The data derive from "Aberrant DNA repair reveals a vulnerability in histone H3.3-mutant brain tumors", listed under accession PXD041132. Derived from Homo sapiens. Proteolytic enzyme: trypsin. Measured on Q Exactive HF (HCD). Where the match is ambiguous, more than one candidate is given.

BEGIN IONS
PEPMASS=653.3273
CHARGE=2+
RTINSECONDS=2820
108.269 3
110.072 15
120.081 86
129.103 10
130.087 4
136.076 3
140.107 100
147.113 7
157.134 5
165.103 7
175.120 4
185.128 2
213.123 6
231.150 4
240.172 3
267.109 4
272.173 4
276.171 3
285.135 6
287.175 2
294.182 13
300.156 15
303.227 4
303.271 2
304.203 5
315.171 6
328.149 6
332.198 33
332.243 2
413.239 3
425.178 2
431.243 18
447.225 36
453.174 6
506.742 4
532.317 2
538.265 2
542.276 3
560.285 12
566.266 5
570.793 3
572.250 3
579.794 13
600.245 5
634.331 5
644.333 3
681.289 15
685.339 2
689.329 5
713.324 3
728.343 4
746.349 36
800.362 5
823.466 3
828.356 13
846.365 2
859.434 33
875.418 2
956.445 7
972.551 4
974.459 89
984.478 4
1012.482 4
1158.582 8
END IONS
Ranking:
- FK[Propionyl]DLGEEHFK (0.90)
Monoisotopic mass: 1304.6401 Da; Precursor mass error: -0.0 ppm; Cleavages seen: 9 of 9; Source protein: Albumin (ALB, P02769); Protein positions: 35-44; Taxon: Bos taurus; Neutral mass: 1304.640 Da; Order not shown by the fragments: none
Peak assignments:
110.072  imm(H)
120.081  imm(F)
129.103  y(1)-H2O
130.087  y(1)-NH3
147.113  y(1)
267.109  int(EH)
276.171  y(2)-H2O
285.135  int(HF)
294.182  y(2)
300.156  int(K[Propionyl]D)
304.203  a(2)
315.171  b(2)-NH3
332.198  b(2)
413.239  int(K[Propionyl]DL)
431.243  y(3)
447.225  b(3)
453.174  int(GEEH)
506.742  b(8)++
542.276  y(4)-H2O
560.285  y(4)
570.793  y(9)-H2O++
579.794  y(9)++
689.329  y(5)
728.343  y(6)-H2O
746.349  y(6)
859.434  y(7)
875.418  b(7)
956.445  y(8)-H2O
974.459  y(8)
984.478  a(8)
1012.482  b(8)
1158.582  y(9)